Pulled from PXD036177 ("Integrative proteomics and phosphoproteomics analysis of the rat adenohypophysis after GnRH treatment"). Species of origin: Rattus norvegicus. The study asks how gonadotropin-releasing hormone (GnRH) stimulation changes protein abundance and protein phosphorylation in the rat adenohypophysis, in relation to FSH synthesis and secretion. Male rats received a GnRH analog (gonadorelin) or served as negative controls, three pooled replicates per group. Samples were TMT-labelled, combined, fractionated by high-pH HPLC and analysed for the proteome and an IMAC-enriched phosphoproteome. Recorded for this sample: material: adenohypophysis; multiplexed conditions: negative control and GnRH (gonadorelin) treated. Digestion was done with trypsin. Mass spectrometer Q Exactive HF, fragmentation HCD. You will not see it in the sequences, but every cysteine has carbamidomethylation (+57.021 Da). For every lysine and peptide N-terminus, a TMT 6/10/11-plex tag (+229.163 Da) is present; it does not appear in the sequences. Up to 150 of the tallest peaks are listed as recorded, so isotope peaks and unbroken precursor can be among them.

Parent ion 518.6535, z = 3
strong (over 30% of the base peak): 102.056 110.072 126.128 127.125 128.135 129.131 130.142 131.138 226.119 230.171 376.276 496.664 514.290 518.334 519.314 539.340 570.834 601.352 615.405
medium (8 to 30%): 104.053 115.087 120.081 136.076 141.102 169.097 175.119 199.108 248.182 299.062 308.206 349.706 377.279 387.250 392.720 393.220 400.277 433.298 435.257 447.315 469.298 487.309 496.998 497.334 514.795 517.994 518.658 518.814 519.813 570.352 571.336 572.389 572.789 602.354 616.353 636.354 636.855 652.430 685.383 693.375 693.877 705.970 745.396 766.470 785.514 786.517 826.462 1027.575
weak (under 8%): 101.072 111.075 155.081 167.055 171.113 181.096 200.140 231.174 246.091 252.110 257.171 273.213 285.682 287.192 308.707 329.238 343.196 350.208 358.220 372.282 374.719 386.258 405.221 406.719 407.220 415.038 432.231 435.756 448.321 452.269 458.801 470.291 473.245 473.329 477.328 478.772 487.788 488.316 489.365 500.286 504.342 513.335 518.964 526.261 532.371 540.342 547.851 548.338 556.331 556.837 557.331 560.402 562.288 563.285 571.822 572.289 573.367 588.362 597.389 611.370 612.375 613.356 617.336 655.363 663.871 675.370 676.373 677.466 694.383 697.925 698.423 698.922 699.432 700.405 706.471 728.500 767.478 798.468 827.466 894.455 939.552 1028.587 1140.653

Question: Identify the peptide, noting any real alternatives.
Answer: VTGNPQLPAAK (confidence 99%)

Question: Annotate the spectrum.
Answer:
| m/z | ion |
|---|---|
| 376.276 | y1+ |
| 447.315 | y2+ |
| 615.405 | y4+ |
| 308.206 | y4++ |
| 613.356 | y10++ |
| 329.238 | b1+ |
| 487.309 | b3+ |
| 601.352 | b4+ |
| 826.462 | b6+ |
| 939.552 | b7+ |
| 597.389 | y4-H2O+ |
| 469.298 | b3-H2O+ |
| 798.468 | a6+ |
| 101.072 | imm Q |
| 230.171 | intact tag |
| 126.128 | reporter |
| 127.125 | reporter |
| 128.135 | reporter |
| 129.131 | reporter |
| 130.142 | reporter |
| 131.138 | reporter |
| 231.174 | intact tag M+1 |
| 308.707 | y4++ M+1 |
| 377.279 | y1+ M+1 |
| 448.321 | y2+ M+1 |
| 488.316 | b3+ M+1 |
| 602.354 | b4+ M+1 |
| 827.466 | b6+ M+1 |